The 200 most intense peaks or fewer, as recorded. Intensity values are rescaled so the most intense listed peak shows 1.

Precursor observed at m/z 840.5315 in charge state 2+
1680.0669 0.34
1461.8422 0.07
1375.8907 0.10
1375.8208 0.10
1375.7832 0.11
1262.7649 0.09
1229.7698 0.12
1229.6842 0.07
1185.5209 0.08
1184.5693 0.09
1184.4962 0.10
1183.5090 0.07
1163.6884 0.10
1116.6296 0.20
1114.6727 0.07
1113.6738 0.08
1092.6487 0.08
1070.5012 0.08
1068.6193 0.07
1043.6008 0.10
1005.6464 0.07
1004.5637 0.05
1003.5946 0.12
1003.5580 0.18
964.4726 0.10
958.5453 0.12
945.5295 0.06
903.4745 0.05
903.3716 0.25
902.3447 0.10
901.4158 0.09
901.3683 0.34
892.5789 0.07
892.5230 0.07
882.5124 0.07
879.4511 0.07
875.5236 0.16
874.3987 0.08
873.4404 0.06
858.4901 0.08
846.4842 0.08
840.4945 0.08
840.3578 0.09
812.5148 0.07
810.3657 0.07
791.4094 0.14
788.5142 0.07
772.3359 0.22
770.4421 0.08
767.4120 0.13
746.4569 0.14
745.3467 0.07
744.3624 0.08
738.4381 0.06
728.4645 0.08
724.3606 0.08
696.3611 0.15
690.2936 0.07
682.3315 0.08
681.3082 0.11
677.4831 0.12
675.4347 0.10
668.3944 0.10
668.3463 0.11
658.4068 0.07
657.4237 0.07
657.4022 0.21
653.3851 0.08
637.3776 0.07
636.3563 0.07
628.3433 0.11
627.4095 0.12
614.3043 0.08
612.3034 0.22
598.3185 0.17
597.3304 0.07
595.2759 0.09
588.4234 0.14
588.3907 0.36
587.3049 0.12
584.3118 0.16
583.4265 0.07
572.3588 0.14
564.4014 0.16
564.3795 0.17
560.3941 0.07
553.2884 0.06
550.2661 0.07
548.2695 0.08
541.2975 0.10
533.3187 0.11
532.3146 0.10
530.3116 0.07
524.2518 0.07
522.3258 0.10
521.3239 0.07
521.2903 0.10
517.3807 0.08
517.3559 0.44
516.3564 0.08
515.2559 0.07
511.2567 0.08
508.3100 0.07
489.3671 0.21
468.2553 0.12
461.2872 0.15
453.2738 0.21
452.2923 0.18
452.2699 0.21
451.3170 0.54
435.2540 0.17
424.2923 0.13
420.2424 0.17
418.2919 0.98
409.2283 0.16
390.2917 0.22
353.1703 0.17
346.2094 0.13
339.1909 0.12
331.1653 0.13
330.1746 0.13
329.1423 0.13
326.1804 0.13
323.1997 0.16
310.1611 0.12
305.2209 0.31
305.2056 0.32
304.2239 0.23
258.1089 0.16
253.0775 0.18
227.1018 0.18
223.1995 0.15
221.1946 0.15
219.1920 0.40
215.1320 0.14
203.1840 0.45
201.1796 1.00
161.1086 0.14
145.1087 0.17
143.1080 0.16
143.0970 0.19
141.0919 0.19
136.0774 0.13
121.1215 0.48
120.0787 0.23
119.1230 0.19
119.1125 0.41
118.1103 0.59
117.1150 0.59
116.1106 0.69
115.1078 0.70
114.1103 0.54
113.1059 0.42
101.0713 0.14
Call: (+304.21)-LVASAEQLLK(+304.21) (confidence 0.99)
Modified residues: an iTRAQ 8-plex tag on the N-terminus and an iTRAQ 8-plex tag on K10
Calculated monoisotopic mass: 1679.0443 Da
Bond coverage: 9 of 9
Order not fixed by the main ion series: none
Marked peaks: b1 (418.2919), tag reporter (115.1078), tag reporter (116.1106), tag reporter (117.1150), tag reporter (118.1103), y1 (451.3170), tag reporter (114.1103), tag reporter (121.1215), b2 (517.3559), tag reporter (113.1059), tag reporter (119.1125), b3 (588.3907), a2 (489.3671), b8 (1116.6296), b7 (1003.5580), b6 (875.5236), y2 (564.4014), Imm-Q (101.0713), b5 (746.4569), internal AEQ (329.1423), y3 (677.4831), b4 (675.4347), y8 (1163.6884), y9 (1262.7649), y7 (1092.6487), b5-18 (728.4645), a3 (560.3941), y4-17 (788.5142), b4-18 (657.4237), b7 13C (1004.5637)

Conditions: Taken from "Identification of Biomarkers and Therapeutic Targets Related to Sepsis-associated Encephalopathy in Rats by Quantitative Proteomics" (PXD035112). Organism: Rattus norvegicus. The study looks for brain proteins altered in sepsis-associated encephalopathy in a rat model. Rats got cecal ligation and puncture (CLP) or sham surgery, whole brains were taken 24 h later, and pooled brain lysates from both groups were compared by isobaric-labelled quantitative proteomics. Sample conditions: strain: Sprague-Dawley; material: whole brain tissue; time: 24 h after surgery; mixed groups: cecal ligation and puncture sepsis and sham surgery. The enzyme used for digestion was trypsin. Instrument of acquisition: TripleTOF 5600.